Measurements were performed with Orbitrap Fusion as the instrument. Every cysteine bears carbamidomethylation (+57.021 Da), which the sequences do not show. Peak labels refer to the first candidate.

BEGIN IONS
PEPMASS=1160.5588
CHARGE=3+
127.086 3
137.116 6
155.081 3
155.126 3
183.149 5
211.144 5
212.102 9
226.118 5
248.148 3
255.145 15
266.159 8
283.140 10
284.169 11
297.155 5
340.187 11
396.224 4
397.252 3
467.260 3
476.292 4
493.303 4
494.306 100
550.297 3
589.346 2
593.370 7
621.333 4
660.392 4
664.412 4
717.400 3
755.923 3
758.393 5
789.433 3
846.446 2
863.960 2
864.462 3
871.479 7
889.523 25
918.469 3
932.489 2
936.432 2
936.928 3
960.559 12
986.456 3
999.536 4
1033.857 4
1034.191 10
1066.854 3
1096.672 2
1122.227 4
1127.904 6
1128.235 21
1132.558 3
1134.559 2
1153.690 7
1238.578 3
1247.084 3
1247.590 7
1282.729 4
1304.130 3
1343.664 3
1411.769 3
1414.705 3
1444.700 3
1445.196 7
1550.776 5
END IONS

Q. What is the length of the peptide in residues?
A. The peptide has 34 residues.

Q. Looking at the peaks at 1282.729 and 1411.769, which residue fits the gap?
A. Gap of 129.040 observed, consistent with residue mass 129.043 for glutamate (E).

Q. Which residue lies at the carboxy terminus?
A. Lysine [K].

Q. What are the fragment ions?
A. 155.126 y1 +K[Label:13C(6)15N(2)] | 284.169 y2 +E | 397.252 y3 +L | 494.306 y4 +P | 593.370 y5 +V | 664.412 y6 +A | 889.523 y8 +PQ | 960.559 y9 +A | 1096.672 y10 +K[Label:13C(6)15N(2)] | 1153.690 y11 +G | 1282.729 y12 +E | 1411.769 y13 +E | 755.923 y14 2+ +V | 863.960 y16 2+ +TD | 155.081 b2 +GP | 212.102 b3 +G | 283.140 b4 +A | 550.297 b7 +PGL | 621.333 b8 +A | 758.393 b9 +H | 871.479 b10 +L | 999.536 b11 +Q | 1343.664 b14 +ESQ | 1414.705 b15 +A | 137.116 y1-H2O | 266.159 y2-H2O | 476.292 y4-H2O | 936.432 b20-H3PO4 2+ | 1247.084 b26-H3PO4 2+ | 1444.700 b30-H3PO4 2+ | 127.086 a2 | 255.145 a4 | 1127.904 prec-H3PO4 3+ | 183.149 internal PL-CO | 211.144 internal PL | 226.118 internal PQ | 297.155 internal APQ | 340.187 internal PLE | 396.224 internal PQAV | 589.346 internal PGLAHL | 864.462 y16 2+ M+1 | 936.928 b20-H3PO4 2+ M+1 | 1128.235 prec-H3PO4 3+ M+1 | 1247.590 b26-H3PO4 2+ M+1 | 1445.196 b30-H3PO4 2+ M+1

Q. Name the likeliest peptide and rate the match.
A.
1. GPGAPGLAHLQESQAGS[Phospho]DTDVEEGK[Label:13C(6)15N(2)]APQAVPLEK[Label:13C(6)15N(2)]	good
2. GPGAPGLAHLQESQAGSDT[Phospho]DVEEGK[Label:13C(6)15N(2)]APQAVPLEK[Label:13C(6)15N(2)]	speculative

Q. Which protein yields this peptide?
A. Mediator of DNA damage checkpoint protein 1 (MDC1, Q14676), residues 360 to 393.

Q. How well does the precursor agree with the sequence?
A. The expected m/z is 1160.5602, making the error -1.2 ppm.